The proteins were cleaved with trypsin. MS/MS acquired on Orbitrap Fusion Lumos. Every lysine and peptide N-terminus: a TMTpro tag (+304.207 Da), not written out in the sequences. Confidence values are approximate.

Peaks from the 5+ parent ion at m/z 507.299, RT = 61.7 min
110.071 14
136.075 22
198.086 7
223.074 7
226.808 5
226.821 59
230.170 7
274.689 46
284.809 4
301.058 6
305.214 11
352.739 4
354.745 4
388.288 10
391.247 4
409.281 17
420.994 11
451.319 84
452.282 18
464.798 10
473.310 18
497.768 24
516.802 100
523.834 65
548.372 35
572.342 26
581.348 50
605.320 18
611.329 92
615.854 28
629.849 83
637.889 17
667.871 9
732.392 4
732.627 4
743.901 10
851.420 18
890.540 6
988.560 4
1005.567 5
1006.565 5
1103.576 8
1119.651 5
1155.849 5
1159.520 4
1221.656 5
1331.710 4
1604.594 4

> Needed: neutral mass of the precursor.
First m/z − 1.00728, then × 5: 2531.459 Da.

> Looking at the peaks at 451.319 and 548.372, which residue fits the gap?
Gap 97.053: proline (P), residue mass 97.053.

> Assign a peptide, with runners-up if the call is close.
TIIRDEPELDTQLRPK
Assignment confidence: secure
Could also be: -

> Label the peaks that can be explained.
451.319: y1 +K | 548.372: y2 +P | 274.689: y2^2+ | 352.739: y3^2+ +R | 409.281: y4^2+ +L | 473.310: y5^2+ +Q | 523.834: y6^2+ +T | 581.348: y7^2+ +D | 637.889: y8^2+ +L | 452.282: b5^2+ | 516.802: b6^2+ +E | 629.849: b8^2+ +PE | 743.901: b10^2+ +LD | 464.798: y5-NH3^2+ | 572.342: y7-H2O^2+ | 305.214: tag ion

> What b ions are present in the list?
b5, b6, b8 and b10.

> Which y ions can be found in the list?
y1, y2, y3, y4, y5, y6, y7 and y8.

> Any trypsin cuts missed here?
1, located after R4.

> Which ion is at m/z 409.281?
That's y4^2+ at m/z 409.281, in other words the last 4 residues (LRPK), charge 2+.